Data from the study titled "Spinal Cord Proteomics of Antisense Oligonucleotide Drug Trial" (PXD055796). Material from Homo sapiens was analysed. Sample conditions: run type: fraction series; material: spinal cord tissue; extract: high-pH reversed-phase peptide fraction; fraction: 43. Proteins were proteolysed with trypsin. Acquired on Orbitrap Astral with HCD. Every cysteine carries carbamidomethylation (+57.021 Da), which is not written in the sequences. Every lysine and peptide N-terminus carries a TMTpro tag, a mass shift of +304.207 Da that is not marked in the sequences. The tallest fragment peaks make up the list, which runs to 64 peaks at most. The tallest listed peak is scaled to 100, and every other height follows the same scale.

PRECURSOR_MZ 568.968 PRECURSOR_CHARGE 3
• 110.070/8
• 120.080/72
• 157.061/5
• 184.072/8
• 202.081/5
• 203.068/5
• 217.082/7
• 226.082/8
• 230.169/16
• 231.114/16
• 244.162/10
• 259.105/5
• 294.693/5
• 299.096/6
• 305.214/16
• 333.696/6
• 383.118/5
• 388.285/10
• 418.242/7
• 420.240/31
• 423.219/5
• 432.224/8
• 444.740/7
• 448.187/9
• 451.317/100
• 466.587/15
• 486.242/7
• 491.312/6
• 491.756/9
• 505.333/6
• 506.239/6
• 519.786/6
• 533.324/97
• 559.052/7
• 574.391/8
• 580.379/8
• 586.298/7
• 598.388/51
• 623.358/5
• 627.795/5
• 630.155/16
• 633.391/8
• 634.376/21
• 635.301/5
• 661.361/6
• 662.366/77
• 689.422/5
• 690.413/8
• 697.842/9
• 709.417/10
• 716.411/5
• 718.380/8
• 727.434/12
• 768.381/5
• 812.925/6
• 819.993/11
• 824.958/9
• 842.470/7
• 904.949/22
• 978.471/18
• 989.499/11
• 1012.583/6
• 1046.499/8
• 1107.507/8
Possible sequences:
- DLENSDEFK 99%
Modified residues: only the fixed ones
Molecular formula: C62[13C]14H119N13[15N]4O26
Calculated monoisotopic mass: 1703.8863 Da
Matched intensity: 60%
Cleavages seen: 7 of 8
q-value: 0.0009
Source protein: BMP/retinoic acid-inducible neural-specific protein 1 (BRINP1, O60477)
Residues: 303-311
Residues the ladder does not order: N4-S5
Peak assignments: 451.317 (y1), 598.388 (y2), 727.434 (y3), 842.470 (y4), 420.240 (b1), 533.324 (b2), 662.366 (b3), 978.471 (b6), 1107.507 (b7), 580.379 (y2-H2O), 709.417 (y3-H2O), 505.333 (a2), 634.376 (a3), 184.072 (internal NS-H2O), 202.081 (internal NS), 203.068 (internal SD), 120.080 (Imm-F), 305.214 (tag ion)